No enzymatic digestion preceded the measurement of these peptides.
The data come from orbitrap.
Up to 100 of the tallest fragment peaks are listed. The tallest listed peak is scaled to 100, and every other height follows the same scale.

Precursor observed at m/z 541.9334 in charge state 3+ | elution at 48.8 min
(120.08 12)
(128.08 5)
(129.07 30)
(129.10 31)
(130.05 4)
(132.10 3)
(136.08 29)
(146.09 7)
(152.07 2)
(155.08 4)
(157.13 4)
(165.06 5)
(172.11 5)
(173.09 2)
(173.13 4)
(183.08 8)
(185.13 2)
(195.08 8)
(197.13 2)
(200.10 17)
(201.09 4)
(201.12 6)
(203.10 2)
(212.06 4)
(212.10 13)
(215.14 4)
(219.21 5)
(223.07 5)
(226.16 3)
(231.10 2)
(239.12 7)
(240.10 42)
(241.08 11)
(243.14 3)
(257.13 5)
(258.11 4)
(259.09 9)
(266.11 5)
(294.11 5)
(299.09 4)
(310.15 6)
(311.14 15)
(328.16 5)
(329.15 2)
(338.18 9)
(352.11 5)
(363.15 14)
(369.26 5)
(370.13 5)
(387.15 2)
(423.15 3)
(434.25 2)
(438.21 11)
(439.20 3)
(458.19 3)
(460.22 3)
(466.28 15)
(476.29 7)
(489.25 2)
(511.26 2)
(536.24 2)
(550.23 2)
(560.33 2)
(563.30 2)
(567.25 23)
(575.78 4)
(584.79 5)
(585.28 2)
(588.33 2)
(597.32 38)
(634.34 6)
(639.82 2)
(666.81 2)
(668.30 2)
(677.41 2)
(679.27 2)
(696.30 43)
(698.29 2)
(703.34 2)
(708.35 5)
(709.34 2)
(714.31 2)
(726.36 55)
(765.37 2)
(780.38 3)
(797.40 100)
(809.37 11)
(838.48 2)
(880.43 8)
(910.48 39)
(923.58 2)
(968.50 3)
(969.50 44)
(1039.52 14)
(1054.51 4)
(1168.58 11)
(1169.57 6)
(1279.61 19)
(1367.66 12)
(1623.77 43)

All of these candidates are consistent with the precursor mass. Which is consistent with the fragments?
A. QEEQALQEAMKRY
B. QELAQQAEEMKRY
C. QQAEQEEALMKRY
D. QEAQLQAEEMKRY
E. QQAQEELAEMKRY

Result: E, QQAQEELAEMKRY. Matching the b and y ions to the spectrum gives 6 for A, 6 for B, 9 for C, 7 for D and 12 for E.

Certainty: firm
Annotated peaks:
338.18	y2+
466.28	y3+
597.32	y4+
726.36	y5+
797.40	y6+
910.48	y7+
1039.52	y8+
584.79	y9++
1367.66	y11+
257.13	b2+
328.16	b3+
714.31	b6+
708.35	y5-H2O+
709.34	y5-NH3+
780.38	y6-NH3+
511.26	y8-H2O++
575.78	y9-H2O++
1279.61	y10-NH3+
639.82	y10-H2O++
239.12	b2-H2O+
240.10	b2-NH3+
310.15	b3-H2O+
311.14	b3-NH3+
438.21	b4-H2O+
439.20	b4-NH3+
567.25	b5-H2O+
696.30	b6-H2O+
809.37	b7-H2O+
880.43	b8-H2O+
1623.77	parent+
157.13	internal LA-CO
172.11	internal QA-CO
173.09	internal AE-CO
183.08	internal AE-H2O
185.13	internal LA
200.10	internal QA
201.09	internal AE
215.14	internal EL-CO
231.10	internal EE-CO
241.08	internal EE-H2O
243.14	internal EL
258.11	internal QE
259.09	internal EE
329.15	internal AQE
387.15	internal QEE
458.19	internal AQEE
460.22	internal AEMK
136.08	Imm-Y